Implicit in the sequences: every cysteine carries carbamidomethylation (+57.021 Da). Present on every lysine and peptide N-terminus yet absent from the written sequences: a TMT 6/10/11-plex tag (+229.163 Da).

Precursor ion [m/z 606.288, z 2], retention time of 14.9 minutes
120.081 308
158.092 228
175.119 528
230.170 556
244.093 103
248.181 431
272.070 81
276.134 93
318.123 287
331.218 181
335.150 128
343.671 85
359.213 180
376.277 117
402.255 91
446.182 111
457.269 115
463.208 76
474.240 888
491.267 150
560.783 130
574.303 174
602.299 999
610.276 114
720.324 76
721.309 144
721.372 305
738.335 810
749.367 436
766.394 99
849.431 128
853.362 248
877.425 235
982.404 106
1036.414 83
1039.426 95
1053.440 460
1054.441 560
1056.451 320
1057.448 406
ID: EDQFQCR (very strong)
Modifications: only the fixed ones; Chemical formula: C47[13C]4H79N14[15N]O17S; Monoisotopic mass: 1210.5604 Da; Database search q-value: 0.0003
Assigned peaks:
120.081  immonium F
158.092  y1-NH3
175.119  y1
230.170  cleaved tag
244.093  int DQ
276.134  int QF
318.123  y2-NH3
331.218  a1
335.150  y2
359.213  b1
446.182  y3-NH3
463.208  y3
474.240  b2
574.303  a3
602.299  b3
610.276  y4
721.309  y5-NH3
721.372  a4
738.335  y5
749.367  b4
849.431  a5
853.362  y6
877.425  b5

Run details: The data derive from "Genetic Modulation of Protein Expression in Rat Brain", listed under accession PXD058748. Taxon: Rattus norvegicus. Recorded for this sample: material: whole brain. Peptides were generated by digestion with trypsin. Instrument used: Orbitrap Fusion. Fragmentation used: HCD.